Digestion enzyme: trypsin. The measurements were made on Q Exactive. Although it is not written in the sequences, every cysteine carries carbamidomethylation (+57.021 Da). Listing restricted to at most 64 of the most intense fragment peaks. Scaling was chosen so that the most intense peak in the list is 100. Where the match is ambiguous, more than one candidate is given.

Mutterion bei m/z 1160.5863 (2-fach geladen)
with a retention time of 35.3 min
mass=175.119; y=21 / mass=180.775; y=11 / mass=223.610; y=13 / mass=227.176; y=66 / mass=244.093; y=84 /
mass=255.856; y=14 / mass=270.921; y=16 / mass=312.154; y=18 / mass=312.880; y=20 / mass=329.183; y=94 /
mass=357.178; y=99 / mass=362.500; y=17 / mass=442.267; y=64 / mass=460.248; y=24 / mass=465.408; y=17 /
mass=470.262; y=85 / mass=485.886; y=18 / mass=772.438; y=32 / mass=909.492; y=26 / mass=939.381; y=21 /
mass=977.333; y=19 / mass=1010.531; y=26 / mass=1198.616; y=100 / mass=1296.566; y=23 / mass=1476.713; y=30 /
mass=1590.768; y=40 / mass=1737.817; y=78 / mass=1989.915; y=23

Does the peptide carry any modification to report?
No reportable modification.

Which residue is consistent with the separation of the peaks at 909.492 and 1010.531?
The difference is 101.039, which corresponds to threonine (T), residue mass 101.048.

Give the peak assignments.
y1 = 175.119 | internal IL = 227.176 | b3 = 244.093 | a4 = 329.183 | b4 = 357.178 | a5 = 442.267 | y4 = 460.248 | b5 = 470.262 | y7 = 772.438 | y8 = 909.492 | y9 = 1010.531 | y11 = 1198.616 | y13 = 1476.713 | y14 = 1590.768 | y15 = 1737.817

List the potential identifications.
AGDILIFNYDSTTHNVVAVDR
P(correct): 99%

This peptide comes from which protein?
Basic blue protein (GLYMA_04G242300, A0A0R0KC66), residues 70 to 90; number of other genes with the same peptide: 1.

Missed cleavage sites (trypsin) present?
Count: 0.